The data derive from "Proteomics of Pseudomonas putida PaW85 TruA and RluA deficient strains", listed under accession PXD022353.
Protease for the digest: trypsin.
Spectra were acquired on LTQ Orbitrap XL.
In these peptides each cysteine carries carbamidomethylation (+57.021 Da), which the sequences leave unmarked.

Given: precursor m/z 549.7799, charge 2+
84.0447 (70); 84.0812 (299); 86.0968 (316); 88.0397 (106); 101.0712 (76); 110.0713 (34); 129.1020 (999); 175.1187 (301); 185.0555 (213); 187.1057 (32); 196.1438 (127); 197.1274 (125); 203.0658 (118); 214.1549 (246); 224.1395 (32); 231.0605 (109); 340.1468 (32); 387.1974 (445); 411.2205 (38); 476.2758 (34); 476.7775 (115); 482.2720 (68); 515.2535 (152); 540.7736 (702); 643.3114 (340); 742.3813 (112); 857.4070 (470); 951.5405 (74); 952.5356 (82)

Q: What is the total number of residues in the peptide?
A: It has 9 residues.

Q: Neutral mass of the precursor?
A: 1097.545 Da; that is (m/z − 1.00728) times 2.

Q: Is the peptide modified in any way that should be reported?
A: No, nothing to report.

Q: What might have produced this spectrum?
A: QLDVQQPDR
Reliability: 0.99
Other contenders: -

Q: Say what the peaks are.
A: 175.1187 -> y1 | 387.1974 -> y3 | 515.2535 -> y4 | 643.3114 -> y5 | 742.3813 -> y6 | 857.4070 -> y7 | 224.1395 -> b2-H2O | 340.1468 -> b3-NH3 | 101.0712 -> a1 | 214.1549 -> a2 | 540.7736 -> p-H2O++ | 84.0447 -> imm(Q-NH3) | 86.0968 -> imm(L/I) | 88.0397 -> imm(D)